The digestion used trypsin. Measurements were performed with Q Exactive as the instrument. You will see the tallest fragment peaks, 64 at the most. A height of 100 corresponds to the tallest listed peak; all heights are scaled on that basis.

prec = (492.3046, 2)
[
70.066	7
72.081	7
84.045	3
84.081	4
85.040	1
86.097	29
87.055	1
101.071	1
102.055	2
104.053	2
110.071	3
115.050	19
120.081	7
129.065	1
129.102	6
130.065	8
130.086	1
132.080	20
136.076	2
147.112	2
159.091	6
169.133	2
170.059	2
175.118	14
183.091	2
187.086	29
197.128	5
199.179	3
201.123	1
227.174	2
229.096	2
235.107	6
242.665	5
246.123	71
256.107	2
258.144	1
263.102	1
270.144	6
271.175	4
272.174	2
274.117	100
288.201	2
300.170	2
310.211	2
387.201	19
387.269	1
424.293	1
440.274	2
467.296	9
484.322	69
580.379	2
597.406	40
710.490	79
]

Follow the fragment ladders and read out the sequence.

The 2+ precursor at m/z 492.3046 corresponds to a neutral mass of 982.595 Da.

The y series goes from the C-terminus, and its starting value is water plus a proton (19.018):
y1 175.118: +156.100 = R
y2 288.201: +113.083 = L/I
y3 387.269: +99.068 = V
y4 484.322: +97.053 = P
y5 597.406: +113.084 = L/I
y6 710.490: +113.084 = L/I
Gap from the last y ion to MH+: 273.11 = perhaps S + W (order unknown)

For the b series, read from the N-terminus and start from a proton (1.007):
b2 274.117: +273.110 = perhaps S + W (order unknown)
b3 387.201: +113.084 = L/I

These singly charged ions give only part of the sequence: [273.110 Da]LLPVLR. Leu and Ile weigh the same, so both are written L.

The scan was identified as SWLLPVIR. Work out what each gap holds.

- SW: calculated 273.111, observed 273.110
Total: 982.596 Da calculated, 982.595 Da from the precursor.

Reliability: 99%
Explained peaks:
70.066,immonium P
72.081,immonium V
86.097,immonium L/I
159.091,immonium W
169.133,internal PV-28
175.118,y1
197.128,internal PV
199.179,internal LL-28
227.174,internal LL
242.665,y4^2
246.123,a2
256.107,b2-18
271.175,y2-17
272.174,internal WL-28
274.117,b2
288.201,y2
300.170,internal WL
310.211,internal LPV
387.201,b3
387.269,y3
440.274,y7-17^2
467.296,y4-17
484.322,y4
580.379,y5-17
597.406,y5
710.490,y6